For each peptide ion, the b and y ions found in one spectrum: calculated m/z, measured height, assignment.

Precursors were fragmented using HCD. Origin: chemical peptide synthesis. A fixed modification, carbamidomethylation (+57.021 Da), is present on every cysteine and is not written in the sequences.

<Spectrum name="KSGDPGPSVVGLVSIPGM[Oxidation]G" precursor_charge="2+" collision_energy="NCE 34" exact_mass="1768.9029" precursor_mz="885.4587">
<peak_mz>223.075 280.096 377.149 388.183 490.233 491.254 547.796 825.410 924.479 981.500 1094.584 1193.652 1280.684 1393.769</peak_mz>
<intensity>17 15 100 5 3 2 2 3 4 3 3 3 2 4</intensity>
<label>"y2" "y3" "y4" "b4" "y5" "b11++" "b12++" "b9" "b10" "b11" "b12" "b13" "b14" "b15"</label>
</Spectrum>

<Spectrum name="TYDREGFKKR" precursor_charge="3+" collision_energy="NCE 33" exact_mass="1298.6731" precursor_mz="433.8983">
<peak_mz>175.119 216.158 289.692 303.214 318.203 382.724 431.309 536.246 578.377 635.399 665.289 722.310 764.441 869.379 997.474</peak_mz>
<intensity>43 7 11 38 29 17 51 100 14 21 19 26 4 6 2</intensity>
<label>"y1" "y3++" "y4++" "y2" "y5++" "y6++" "y3" "b4" "y4" "y5" "b5" "b6" "y6" "b7" "b8"</label>
</Spectrum>

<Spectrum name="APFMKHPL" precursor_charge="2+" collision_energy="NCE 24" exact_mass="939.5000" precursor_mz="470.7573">
<peak_mz>169.097 229.155 316.166 366.214 386.712 405.210 435.239 447.206 494.309 575.301 625.349 712.360 772.417 869.470</peak_mz>
<intensity>16 57 5 6 24 5 100 3 6 9 15 12 38 4</intensity>
<label>"b2" "y2" "b3" "y3" "y6++" "b7++" "y7++" "b4" "y4" "b5" "y5" "b6" "y6" "y7"</label>
</Spectrum>

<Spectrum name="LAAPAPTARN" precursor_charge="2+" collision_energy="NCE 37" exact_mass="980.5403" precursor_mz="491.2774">
<peak_mz>185.128 256.166 279.653 289.162 315.172 353.218 360.199 363.698 399.217 461.247 558.299 629.337 726.389 797.426 868.464</peak_mz>
<intensity>90 9 56 1 3 2 6 14 2 12 100 29 56 11 6</intensity>
<label>"b2" "b3" "y5++" "y2" "y6++" "b4" "y3" "y7++" "y8++" "y4" "y5" "y6" "y7" "y8" "y9"</label>
</Spectrum>

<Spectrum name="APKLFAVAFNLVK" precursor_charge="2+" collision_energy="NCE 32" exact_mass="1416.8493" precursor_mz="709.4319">
<peak_mz>147.113 169.097 246.181 297.192 359.265 410.276 431.263 473.308 530.303 557.345 586.845 620.377 625.387 628.382 673.913 691.414 727.450 790.482 798.487 861.519 945.556 1008.588 1059.599 1121.672 1172.683 1249.767 1271.751 1346.819</peak_mz>
<intensity>15 28 12 36 6 58 1 13 4 23 3 14 23 14 25 29 15 28 10 48 6 100 12 53 7 21 3 2</intensity>
<label>"y1" "b2" "y2" "b3" "y3" "b4" "y8++" "y4" "b10++" "b5" "b11++" "y5" "y11++" "b6" "y12++" "y6" "b7" "y7" "b8" "y8" "b9" "y9" "b10" "y10" "b11" "y11" "b12" "y12"</label>
</Spectrum>

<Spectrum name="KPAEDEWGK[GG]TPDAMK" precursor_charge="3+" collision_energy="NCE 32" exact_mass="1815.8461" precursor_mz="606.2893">
<peak_mz>147.113 226.155 278.153 281.139 297.192 331.663 349.190 426.235 452.731 464.217 481.242 541.262 561.270 574.282 578.275 628.799 662.318 670.304 835.878 844.883 856.384 904.456 913.405 961.477 1147.556 1391.626 1520.669</peak_mz>
<intensity>37 8 13 4 7 4 26 6 8 9 6 16 100 8 4 4 77 40 4 11 21 18 25 39 8 4 2</intensity>
<label>"y1" "b2" "y2" "y5++" "b3" "y6++" "y3" "b4" "y7++" "y4" "y8++" "b5" "y5" "y9++" "b9++" "b10++" "y6" "b6" "b14++" "y14++" "b7" "y7" "b8" "y8" "y9" "y11" "y12"</label>
</Spectrum>

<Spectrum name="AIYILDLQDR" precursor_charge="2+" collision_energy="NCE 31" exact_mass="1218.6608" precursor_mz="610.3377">
<peak_mz>175.119 185.128 290.146 348.192 418.204 461.276 531.289 646.315 759.400 872.484 1035.547</peak_mz>
<intensity>11 27 4 39 6 9 33 50 100 44 58</intensity>
<label>"y1" "b2" "y2" "b3" "y3" "b4" "y4" "y5" "y6" "y7" "y8"</label>
</Spectrum>

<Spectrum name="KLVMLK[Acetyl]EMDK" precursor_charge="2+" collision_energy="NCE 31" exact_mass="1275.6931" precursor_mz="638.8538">
<peak_mz>147.113 242.186 262.140 341.255 393.180 472.295 522.223 585.379 692.328 755.485 805.412 884.527 936.453 1015.568 1035.521 1130.595 1148.605</peak_mz>
<intensity>10 13 11 15 11 7 16 7 25 6 32 7 68 4 100 9 47</intensity>
<label>"y1" "b2" "y2" "b3" "y3" "b4" "y4" "b5" "y5" "b6" "y6" "b7" "y7" "b8" "y8" "b9" "y9"</label>
</Spectrum>

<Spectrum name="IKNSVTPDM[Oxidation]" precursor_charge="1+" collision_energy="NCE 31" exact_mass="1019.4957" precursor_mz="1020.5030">
<peak_mz>166.053 242.186 281.080 378.133 443.261 479.181 542.330 643.377 855.457</peak_mz>
<intensity>14 11 18 100 9 92 29 94 22</intensity>
<label>"y1" "b2" "y2" "y3" "b4" "y4" "b5" "b6" "b8"</label>
</Spectrum>

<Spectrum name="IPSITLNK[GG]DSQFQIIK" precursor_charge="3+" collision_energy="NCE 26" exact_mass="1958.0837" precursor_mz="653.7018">
<peak_mz>147.113 211.144 260.197 298.176 373.281 411.260 432.253 491.290 501.340 512.308 548.803 592.320 610.835 625.392 648.408 656.349 667.857 724.399 739.435 774.923 776.466 793.912 831.465 850.454 863.499 874.981 906.996 923.507 978.525 1220.663 1334.706</peak_mz>
<intensity>30 27 27 17 13 7 3 10 13 17 20 3 23 10 33 3 23 17 10 43 17 17 17 13 43 77 3 100 33 3 7</intensity>
<label>"y1" "b2" "y2" "b3" "y3" "b4" "y7++" "b8++" "y4" "b5" "b9++" "b10++" "y9++" "b6" "y5" "b11++" "y10++" "y11++" "b7" "y12++" "y6" "b13++" "y13++" "b14++" "y7" "y14++" "b15++" "y15++" "y8" "y9" "y10"</label>
</Spectrum>

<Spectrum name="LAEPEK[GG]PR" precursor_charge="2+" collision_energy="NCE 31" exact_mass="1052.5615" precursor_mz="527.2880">
<peak_mz>175.119 185.128 272.172 314.171 370.706 470.746 514.310 643.352 740.405 869.448 940.485</peak_mz>
<intensity>2 39 24 6 52 1 7 8 100 19 11</intensity>
<label>"y1" "b2" "y2" "b3" "y5++" "y7++" "y3" "y4" "y5" "y6" "y7"</label>
</Spectrum>

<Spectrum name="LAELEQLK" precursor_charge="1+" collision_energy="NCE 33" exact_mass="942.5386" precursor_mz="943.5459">
<peak_mz>147.113 185.128 260.197 314.171 388.255 427.255 517.298 556.298 630.382 684.356 759.425 797.440 830.462</peak_mz>
<intensity>9 36 16 100 44 34 44 40 45 57 22 25 10</intensity>
<label>"y1" "b2" "y2" "b3" "y3" "b4" "y4" "b5" "y5" "b6" "y6" "b7" "y7"</label>
</Spectrum>

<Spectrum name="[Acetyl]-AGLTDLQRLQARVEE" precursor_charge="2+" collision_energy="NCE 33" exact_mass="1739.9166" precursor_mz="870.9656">
<peak_mz>148.060 171.076 277.103 284.160 376.171 385.208 449.243 500.235 500.780 532.273 564.810 603.310 613.319 621.352 678.865 683.383 729.389 731.368 732.918 785.931 797.439 814.442 844.452 897.479 1010.563 1138.621 1209.659</peak_mz>
<intensity>1 3 2 24 2 9 1 6 2 5 4 8 5 100 6 24 3 8 4 2 36 4 14 7 5 6 4</intensity>
<label>"y1" "b2" "y2" "b3" "y3" "b4" "b8++" "b5" "y8++" "y4" "y9++" "y5" "b6" "y10++" "y11++" "b12++" "y12++" "y6" "b13++" "y13++" "b14++" "y14++" "y7" "b8" "b9" "b10" "b11"</label>
</Spectrum>